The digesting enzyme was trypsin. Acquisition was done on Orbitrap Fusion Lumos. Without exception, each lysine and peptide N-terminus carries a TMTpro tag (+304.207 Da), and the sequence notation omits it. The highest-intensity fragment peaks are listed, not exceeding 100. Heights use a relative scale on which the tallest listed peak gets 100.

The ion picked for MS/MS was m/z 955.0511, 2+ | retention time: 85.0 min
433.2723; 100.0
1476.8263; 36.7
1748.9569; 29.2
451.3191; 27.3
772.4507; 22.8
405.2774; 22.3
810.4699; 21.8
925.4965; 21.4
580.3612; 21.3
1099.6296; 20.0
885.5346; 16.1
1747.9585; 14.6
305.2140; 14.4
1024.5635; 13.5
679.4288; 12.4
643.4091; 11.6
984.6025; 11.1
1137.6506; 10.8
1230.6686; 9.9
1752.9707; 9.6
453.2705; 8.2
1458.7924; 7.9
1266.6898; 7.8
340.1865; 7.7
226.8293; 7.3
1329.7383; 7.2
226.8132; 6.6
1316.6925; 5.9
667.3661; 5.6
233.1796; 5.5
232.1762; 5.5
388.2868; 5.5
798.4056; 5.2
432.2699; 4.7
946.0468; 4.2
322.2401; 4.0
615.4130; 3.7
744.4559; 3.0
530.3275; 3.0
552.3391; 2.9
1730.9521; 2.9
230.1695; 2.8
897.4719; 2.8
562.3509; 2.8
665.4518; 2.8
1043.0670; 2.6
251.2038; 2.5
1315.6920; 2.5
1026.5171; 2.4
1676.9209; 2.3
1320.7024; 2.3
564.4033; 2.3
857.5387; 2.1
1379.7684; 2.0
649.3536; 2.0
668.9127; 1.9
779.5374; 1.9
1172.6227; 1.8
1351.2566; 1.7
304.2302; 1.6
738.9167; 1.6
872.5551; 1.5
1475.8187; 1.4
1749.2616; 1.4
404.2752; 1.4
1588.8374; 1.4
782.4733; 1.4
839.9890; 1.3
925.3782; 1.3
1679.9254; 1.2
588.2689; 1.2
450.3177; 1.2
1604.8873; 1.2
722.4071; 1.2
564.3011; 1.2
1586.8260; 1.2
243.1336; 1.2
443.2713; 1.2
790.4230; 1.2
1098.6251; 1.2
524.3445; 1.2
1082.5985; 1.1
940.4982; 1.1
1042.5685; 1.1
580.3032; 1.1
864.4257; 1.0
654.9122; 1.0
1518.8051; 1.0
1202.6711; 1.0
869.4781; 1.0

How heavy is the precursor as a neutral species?
1908.088 Da; that is (m/z − 1.00728) times 2.

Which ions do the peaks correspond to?
243.1336 -> LE internal, 305.2140 -> whole tag, 340.1865 -> PLE internal, 405.2774 -> a_1, 433.2723 -> b_1, 451.3191 -> y_1, 453.2705 -> PLEL internal, 530.3275 -> b_2, 552.3391 -> PLELV internal, 562.3509 -> y_2-H2O, 580.3612 -> y_2, 615.4130 -> a_3, 643.4091 -> b_3, 667.3661 -> PLELVD internal, 679.4288 -> y_3, 738.9167 -> y_10(2+), 744.4559 -> a_4, 772.4507 -> b_4, 810.4699 -> y_4, 857.5387 -> a_5, 885.5346 -> b_5, 925.4965 -> y_5, 946.0468 -> p-H2O(2+), 984.6025 -> b_6, 1024.5635 -> y_6, 1082.5985 -> b_7-NH3, 1099.6296 -> b_7, 1137.6506 -> y_7, 1202.6711 -> a_8, 1230.6686 -> b_8, 1266.6898 -> y_8, 1329.7383 -> b_9, 1379.7684 -> y_9, 1458.7924 -> b_10, 1476.8263 -> y_10

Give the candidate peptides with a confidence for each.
{"QPLELVDMVEK": "99%"}

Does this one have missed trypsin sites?
Count: 0.

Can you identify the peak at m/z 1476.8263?
m/z 1476.8263 represents y_10, namely the last 10 residues (PLELVDMVEK), charge 1+.

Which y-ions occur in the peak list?
y1, y2, y3, y4, y5, y6, y7, y8, y9 and y10.